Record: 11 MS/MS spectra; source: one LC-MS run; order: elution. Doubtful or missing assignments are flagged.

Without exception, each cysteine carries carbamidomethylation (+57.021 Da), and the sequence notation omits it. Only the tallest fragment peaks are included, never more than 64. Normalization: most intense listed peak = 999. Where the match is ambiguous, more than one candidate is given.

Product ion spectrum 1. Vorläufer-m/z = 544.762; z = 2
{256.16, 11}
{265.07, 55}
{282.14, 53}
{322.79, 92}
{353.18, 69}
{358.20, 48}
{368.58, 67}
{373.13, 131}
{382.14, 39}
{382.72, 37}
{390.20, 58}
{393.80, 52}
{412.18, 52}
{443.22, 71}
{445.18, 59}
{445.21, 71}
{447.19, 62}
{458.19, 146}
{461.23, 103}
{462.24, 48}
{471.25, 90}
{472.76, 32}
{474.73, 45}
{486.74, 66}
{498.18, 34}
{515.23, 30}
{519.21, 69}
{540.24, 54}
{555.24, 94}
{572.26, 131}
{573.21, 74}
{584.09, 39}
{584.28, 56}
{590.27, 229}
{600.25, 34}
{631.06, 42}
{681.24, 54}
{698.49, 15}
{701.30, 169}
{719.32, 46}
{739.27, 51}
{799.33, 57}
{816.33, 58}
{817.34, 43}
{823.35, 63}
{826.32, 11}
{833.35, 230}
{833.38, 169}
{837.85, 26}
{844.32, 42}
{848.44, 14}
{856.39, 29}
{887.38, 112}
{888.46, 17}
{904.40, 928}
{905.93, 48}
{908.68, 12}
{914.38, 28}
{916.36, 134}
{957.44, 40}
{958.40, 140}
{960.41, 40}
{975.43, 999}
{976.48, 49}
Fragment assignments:
* 390.20 = y3
* 461.23 = y4
* 590.27 = y5
* 719.32 = y6
* 833.38 = y7
* 904.40 = y8
* 975.43 = y9
* 256.16 = b3
* 443.22 = y4-H2O
* 572.26 = y5-H2O
* 701.30 = y6-H2O
* 816.33 = y7-NH3
* 887.38 = y8-NH3
* 957.44 = y9-H2O
* 958.40 = y9-NH3
* 353.18 = b4-NH3
* 373.13 = NEE internal
Best hit: IAANEEAQDK
Confidence: high
Other contenders: nothing close
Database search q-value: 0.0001
Protein match: Nuclear autoantigenic sperm protein (NASP, Q2T9P4)
Protein positions: 447-456
Taxon: Bos taurus
Stretches of unproven order: Q8-K10

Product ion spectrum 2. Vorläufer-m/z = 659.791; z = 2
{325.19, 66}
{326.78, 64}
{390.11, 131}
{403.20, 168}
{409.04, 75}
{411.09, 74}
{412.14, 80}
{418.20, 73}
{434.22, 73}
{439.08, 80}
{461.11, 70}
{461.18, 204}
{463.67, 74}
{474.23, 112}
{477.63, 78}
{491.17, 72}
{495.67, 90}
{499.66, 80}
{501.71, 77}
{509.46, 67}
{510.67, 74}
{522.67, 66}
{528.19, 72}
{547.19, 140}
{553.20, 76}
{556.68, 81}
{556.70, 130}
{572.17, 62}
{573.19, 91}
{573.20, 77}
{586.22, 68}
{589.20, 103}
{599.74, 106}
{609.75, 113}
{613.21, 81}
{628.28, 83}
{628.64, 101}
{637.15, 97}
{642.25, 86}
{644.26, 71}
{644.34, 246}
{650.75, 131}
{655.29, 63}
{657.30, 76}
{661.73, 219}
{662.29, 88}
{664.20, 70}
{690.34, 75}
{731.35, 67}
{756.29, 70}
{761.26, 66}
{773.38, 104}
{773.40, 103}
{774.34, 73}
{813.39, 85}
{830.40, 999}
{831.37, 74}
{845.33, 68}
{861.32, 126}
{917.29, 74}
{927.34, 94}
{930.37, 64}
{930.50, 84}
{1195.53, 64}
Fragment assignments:
* 403.20 = y4
* 474.23 = y5
* 644.34 = y7
* 773.40 = y8
* 830.40 = y9
* 390.11 = b4
* 845.33 = b9
* 813.39 = y9-NH3
* 528.19 = b6-H2O
* 756.29 = b8-H2O
Best hit: DGCGVGEVAAGNGR
Confidence: fairly high
Other contenders: nothing close
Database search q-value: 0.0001
Stretches of unproven order: D1-G4, V8-A9, G11-R14

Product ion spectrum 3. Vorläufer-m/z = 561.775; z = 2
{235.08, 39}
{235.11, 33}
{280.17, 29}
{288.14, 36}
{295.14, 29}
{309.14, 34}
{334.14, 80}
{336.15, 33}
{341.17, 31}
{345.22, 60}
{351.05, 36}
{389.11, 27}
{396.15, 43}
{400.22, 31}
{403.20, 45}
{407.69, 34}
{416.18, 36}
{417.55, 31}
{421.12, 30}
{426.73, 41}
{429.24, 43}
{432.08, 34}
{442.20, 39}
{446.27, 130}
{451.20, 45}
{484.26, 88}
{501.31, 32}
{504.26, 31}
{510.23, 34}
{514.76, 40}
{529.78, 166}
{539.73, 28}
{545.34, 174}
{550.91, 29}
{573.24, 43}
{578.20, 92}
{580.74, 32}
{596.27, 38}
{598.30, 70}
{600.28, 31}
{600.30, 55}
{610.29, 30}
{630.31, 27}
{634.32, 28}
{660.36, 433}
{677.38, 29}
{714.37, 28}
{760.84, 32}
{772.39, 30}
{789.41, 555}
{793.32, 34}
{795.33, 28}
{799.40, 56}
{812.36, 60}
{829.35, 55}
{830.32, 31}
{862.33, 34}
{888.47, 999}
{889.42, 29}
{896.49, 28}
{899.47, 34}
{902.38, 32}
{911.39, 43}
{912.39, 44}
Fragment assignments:
* 345.22 = y3
* 446.27 = y4
* 545.34 = y5
* 660.36 = y6
* 789.41 = y7
* 888.47 = y8
* 235.08 = b2
* 334.14 = b3
* 578.20 = b5
* 429.24 = y4-NH3
* 772.39 = y7-NH3
* 529.78 = p-CH4SO++
Best hit: SM[+15.9949]VEDVTGLR
Confidence: high
Other contenders: nothing close
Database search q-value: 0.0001
Protein match: Desmoplakin (DSP, E1BKT9)
Protein positions: 2810-2819
Taxon: Bos taurus
Stretches of unproven order: S1-M2, G8-R10

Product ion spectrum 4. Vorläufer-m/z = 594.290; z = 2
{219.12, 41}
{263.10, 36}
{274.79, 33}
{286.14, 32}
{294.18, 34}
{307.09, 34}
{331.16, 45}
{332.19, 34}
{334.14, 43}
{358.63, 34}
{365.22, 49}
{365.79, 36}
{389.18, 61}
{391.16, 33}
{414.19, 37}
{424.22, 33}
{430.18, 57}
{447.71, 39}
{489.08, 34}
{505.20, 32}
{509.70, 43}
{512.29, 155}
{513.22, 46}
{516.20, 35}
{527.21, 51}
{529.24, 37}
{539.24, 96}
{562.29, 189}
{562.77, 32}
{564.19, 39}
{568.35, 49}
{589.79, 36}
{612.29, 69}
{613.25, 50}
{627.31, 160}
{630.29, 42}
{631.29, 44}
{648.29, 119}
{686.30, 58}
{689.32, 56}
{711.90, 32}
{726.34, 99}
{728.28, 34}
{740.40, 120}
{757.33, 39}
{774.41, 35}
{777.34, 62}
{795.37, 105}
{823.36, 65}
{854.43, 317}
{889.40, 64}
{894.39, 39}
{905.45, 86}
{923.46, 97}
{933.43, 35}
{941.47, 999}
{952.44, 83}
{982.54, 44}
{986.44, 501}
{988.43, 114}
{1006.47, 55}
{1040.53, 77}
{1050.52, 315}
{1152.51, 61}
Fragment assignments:
* 294.18 = y2
* 365.22 = y3
* 512.29 = y4
* 627.31 = y5
* 740.40 = y6
* 854.43 = y7
* 941.47 = y8
* 1040.53 = y9
* 334.14 = b3
* 823.36 = b7
* 894.39 = b8
* 923.46 = y8-H2O
* 612.29 = b6-CH4SO
* 219.12 = a2
* 795.37 = a7
* 562.29 = p-CH4SO++
Best hit: M[+15.9949]VSNLDFAFK
Confidence: high
Other contenders: nothing close
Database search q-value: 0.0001
Protein match: Beta-hexosaminidase subunit alpha (HEXA, Q0V8R6)
Protein positions: 489-498
Taxon: Bos taurus
Stretches of unproven order: F9-K10

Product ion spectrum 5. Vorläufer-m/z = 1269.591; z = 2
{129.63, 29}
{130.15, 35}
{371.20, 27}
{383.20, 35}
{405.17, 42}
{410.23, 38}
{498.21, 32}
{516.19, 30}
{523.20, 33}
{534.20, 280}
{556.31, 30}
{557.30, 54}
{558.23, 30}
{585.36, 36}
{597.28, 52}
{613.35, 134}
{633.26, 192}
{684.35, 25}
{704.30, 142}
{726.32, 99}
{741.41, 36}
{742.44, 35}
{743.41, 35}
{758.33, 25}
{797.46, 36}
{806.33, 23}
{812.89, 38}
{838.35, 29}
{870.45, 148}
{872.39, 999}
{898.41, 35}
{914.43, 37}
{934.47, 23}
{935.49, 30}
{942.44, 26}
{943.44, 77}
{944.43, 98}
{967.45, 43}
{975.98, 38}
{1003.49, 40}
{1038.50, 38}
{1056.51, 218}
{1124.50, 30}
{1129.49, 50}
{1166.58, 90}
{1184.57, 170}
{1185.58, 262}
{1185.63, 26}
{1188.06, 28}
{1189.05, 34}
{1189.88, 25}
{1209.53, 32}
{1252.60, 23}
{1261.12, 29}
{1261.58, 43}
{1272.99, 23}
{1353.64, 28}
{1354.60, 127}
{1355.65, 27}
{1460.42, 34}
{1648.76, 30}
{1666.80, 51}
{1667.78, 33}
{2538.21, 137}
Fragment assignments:
* 534.20 = y4
* 633.26 = y5
* 704.30 = y6
* 872.39 = y8
* 943.44 = y9
* 1129.49 = y11
* 1354.60 = y13
* 613.35 = b6
* 741.41 = b7
* 870.45 = b8
* 1056.51 = b10
* 1184.57 = b11
* 1666.80 = b16
* 516.19 = y4-H2O
* 758.33 = y7-NH3
* 1038.50 = b10-H2O
* 1166.58 = b11-H2O
* 1648.76 = b16-H2O
* 597.28 = PAAVEE internal
Best hit: LEALSVQEGEQPQDAAPAAVEEEQ
Confidence: fairly high
Other contenders: nothing close
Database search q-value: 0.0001
Protein match: Ran-specific GTPase-activating protein (RANBP1, Q3T0M7)
Protein positions: 183-206
Taxon: Bos taurus
Stretches of unproven order: L1-V6, G9-E10, P12-Q13, D14-A15, P17-A18, E21-Q24

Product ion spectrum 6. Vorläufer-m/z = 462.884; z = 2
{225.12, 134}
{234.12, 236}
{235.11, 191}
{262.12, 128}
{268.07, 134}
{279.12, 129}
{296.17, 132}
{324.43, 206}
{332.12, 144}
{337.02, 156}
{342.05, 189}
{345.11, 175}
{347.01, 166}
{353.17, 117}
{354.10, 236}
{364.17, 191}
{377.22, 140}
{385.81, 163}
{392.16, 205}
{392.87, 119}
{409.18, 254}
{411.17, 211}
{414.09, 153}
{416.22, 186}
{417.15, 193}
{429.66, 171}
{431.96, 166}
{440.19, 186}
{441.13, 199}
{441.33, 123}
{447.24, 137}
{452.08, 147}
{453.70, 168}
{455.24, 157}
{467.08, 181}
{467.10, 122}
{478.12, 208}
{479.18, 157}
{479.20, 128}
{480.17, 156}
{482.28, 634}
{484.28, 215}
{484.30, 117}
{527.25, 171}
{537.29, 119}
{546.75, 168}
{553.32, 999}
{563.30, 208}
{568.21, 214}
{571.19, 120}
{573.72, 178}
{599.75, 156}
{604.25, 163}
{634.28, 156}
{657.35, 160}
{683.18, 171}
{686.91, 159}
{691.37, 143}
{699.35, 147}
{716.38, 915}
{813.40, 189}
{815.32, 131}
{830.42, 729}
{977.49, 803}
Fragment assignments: none made
Best hit: no peptide assigned

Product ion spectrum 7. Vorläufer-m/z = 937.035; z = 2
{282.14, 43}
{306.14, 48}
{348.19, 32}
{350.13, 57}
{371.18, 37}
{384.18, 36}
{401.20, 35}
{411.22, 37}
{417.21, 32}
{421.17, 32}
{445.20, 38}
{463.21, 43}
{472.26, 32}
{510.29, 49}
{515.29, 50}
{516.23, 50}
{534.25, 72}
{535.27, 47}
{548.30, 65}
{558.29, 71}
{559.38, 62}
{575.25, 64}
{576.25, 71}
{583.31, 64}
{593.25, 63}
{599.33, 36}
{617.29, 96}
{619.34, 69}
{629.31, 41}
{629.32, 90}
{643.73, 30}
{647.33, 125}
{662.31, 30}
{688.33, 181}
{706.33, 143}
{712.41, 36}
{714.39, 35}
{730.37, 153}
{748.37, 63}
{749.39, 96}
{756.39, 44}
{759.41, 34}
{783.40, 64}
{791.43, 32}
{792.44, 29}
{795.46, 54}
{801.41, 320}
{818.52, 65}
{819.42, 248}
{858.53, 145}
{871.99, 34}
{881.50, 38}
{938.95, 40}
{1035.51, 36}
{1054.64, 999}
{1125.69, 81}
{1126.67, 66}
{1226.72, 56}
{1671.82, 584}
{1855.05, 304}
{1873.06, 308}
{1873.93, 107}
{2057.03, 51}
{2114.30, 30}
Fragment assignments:
* 559.38 = y5
* 858.53 = y8
* 1054.64 = y10
* 1125.69 = y11
* 1226.72 = y12
* 647.33 = b6
* 748.37 = b7
* 819.42 = b8
* 871.99 = y17-NH3++
* 411.22 = b4-H2O
* 558.29 = b5-H2O
* 629.32 = b6-H2O
* 730.37 = b7-H2O
* 801.41 = b8-H2O
* 619.34 = a6
* 791.43 = a8
* 1873.06 = p
* 306.14 = SFA internal
* 350.13 = DSF internal
* 401.20 = PTTT internal
* 421.17 = DSFA internal
Best hit: ILDSFATAPVPTTTVVLK
Confidence: fairly high
Other contenders: nothing close
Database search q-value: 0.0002
Protein match: Protein SON (SON, F1MYN8)
Protein positions: 239-256
Taxon: Bos taurus
Stretches of unproven order: I1-A6, P9-V10, P11-T13, T14-K18

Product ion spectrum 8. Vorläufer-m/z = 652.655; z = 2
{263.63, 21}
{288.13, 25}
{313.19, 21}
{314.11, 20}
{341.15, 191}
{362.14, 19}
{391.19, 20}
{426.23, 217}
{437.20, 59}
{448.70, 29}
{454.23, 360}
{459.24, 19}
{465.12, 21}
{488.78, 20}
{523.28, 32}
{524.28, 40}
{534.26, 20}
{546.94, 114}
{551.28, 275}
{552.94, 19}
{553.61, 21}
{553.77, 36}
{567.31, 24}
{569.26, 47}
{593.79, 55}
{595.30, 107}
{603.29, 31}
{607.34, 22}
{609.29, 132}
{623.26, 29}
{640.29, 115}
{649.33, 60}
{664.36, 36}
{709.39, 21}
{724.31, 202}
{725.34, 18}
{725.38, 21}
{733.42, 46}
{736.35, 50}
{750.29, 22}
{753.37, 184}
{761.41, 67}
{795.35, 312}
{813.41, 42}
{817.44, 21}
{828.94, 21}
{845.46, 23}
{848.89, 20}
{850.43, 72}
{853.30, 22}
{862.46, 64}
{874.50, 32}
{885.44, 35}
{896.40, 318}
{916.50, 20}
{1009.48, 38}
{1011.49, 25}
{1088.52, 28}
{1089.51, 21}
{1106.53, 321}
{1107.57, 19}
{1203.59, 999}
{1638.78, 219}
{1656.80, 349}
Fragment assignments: none made
Best hit: not identified
Some peaks fit a peptide that may have been co-isolated: DAIPENLPPLTADFAEDK/3 at m/z 652.65, with y5 609.29, b6 640.29, y6 724.31, b7 753.37, b8 850.43, y8 896.40, y9 1009.48, y10 1106.53, y11 1203.59

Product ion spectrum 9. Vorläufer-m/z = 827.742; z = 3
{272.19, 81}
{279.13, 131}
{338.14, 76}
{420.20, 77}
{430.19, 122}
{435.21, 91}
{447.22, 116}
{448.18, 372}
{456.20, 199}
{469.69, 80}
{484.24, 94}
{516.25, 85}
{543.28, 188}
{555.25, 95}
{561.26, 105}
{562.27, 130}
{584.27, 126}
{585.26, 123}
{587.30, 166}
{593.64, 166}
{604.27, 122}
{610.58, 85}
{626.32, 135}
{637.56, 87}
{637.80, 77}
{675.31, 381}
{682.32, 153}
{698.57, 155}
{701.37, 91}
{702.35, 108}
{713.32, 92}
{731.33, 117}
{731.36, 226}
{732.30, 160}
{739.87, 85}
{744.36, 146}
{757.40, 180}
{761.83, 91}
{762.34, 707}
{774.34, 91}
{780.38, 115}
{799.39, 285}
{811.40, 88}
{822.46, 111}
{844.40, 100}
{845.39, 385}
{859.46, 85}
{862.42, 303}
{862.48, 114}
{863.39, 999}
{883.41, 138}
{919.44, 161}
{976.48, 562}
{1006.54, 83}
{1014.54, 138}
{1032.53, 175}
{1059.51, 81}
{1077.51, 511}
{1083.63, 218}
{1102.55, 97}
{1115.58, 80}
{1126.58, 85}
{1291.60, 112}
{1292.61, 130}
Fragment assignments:
* 604.27 = y5
* 675.31 = y6
* 762.34 = y7
* 863.39 = y8
* 976.48 = y9
* 1077.51 = y10
* 448.18 = b4
* 561.26 = b5
* 862.42 = b8
* 919.44 = b9
* 1032.53 = b10
* 1291.60 = b13
* 799.39 = y8-CH4SO
* 845.39 = y8-H2O
* 1059.51 = y10-H2O
* 731.33 = b7-H2O
* 844.40 = b8-H2O
* 447.22 = FGEI internal
* 1292.61 = b13 M+1
Best hit: NFGEISTLGISGDITLTSASHTM[+15.9949]I
Confidence: fairly high
Other contenders: nothing close
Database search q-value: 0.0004
Protein match: Galectin (LGALS3, A6QLZ0)
Protein positions: 242-265
Taxon: Bos taurus
Stretches of unproven order: N1-E4, S6-L8, S11-D13, S20-I24

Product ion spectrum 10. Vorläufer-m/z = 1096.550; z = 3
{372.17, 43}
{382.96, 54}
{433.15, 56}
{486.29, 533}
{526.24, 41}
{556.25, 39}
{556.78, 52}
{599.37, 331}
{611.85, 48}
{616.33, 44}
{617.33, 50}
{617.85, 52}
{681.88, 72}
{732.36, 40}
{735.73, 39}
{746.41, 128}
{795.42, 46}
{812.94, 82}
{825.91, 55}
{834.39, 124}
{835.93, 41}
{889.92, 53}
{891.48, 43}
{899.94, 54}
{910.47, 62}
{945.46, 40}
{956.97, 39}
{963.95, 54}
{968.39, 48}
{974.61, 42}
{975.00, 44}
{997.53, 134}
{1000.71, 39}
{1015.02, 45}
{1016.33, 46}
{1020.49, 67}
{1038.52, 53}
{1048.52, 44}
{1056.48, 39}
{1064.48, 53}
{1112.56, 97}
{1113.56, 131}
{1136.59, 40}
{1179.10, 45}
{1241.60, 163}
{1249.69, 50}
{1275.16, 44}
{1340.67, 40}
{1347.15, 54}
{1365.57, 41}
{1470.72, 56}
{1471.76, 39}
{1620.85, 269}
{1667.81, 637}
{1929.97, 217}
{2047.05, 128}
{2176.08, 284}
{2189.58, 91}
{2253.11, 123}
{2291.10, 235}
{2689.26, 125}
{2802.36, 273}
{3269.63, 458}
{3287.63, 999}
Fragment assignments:
* 486.29 = y4
* 599.37 = y5
* 997.53 = y8
* 1112.56 = y9
* 556.78 = y9++
* 1241.60 = y10
* 1340.67 = y11
* 1667.81 = y14
* 2253.11 = y19
* 1136.59 = b11
* 1249.69 = b12
* 681.88 = b13++
* 746.41 = b14++
* 1620.85 = b15
* 2047.05 = b19
* 2176.08 = b20
* 2291.10 = b21
* 2689.26 = b24
* 2802.36 = b25
* 825.91 = y14-NH3++
* 889.92 = y15-H2O++
* 1929.97 = b18-H2O
* 1015.02 = b19-H2O++
* 3287.63 = p
* 372.17 = IEE internal
* 1113.56 = y9 M+1
Best hit: IELVPSHSTATLIEEPTEVEDPWDLPELK
Confidence: fairly high
Other contenders: nothing close
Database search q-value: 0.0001
Protein match: Sodium-dependent phosphate transport protein 2B (SLC34A2, Q27960)
Protein positions: 47-75
Taxon: Bos taurus
Stretches of unproven order: I1-A10, P16-E18, P22-D24, P26-K29

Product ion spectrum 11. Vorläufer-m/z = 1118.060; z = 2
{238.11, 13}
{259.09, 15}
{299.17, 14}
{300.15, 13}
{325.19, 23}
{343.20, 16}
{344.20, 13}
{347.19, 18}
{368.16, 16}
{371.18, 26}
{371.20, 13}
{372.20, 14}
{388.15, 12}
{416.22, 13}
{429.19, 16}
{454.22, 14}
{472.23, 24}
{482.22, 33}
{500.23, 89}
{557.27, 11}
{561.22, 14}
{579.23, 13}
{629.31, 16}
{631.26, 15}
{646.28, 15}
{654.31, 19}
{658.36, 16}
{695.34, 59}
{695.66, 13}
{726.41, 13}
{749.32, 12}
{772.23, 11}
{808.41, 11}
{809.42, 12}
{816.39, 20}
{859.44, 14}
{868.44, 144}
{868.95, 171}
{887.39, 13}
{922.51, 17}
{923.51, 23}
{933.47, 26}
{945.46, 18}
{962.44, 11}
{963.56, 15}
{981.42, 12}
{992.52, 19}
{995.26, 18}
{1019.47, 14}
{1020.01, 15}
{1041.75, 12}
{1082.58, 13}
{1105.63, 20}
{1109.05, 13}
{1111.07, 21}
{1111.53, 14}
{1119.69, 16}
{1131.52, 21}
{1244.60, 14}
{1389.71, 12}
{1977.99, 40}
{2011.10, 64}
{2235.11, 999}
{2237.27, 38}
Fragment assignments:
* 347.19 = y3
* 695.34 = y6
* 808.41 = y7
* 992.52 = y9
* 1105.63 = y10
* 868.44 = y16++
* 1977.99 = y18
* 371.20 = b4
* 500.23 = b5
* 654.31 = b7
* 859.44 = y16-H2O++
* 482.22 = b5-H2O
* 472.23 = a5
* 1109.05 = p-H2O++
* 2235.11 = p
* 809.42 = y7 M+1
* 868.95 = y16++ M+1
Best hit: EAGIEPGPDTYLALLNAYAEK
Confidence: fairly high
Other contenders: nothing close
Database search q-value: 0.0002
Protein match: Leucine-rich PPR motif-containing protein, mitochondrial (LRPPRC, A0AAA9SR44)
Protein positions: 261-281
Taxon: Bos taurus
Stretches of unproven order: E1-G3, P6-G7, P8-Y11, A13-L14, N16-Y18, A19-K21

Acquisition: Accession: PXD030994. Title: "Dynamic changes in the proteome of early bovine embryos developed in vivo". This sample is of Bos taurus origin. Experimental condition: strain: Holstein (donor dams); material: pooled embryos; setting: developed in vivo; time: blastocyst. The proteins had been digested by trypsin. Spectra were acquired on timsTOF Pro.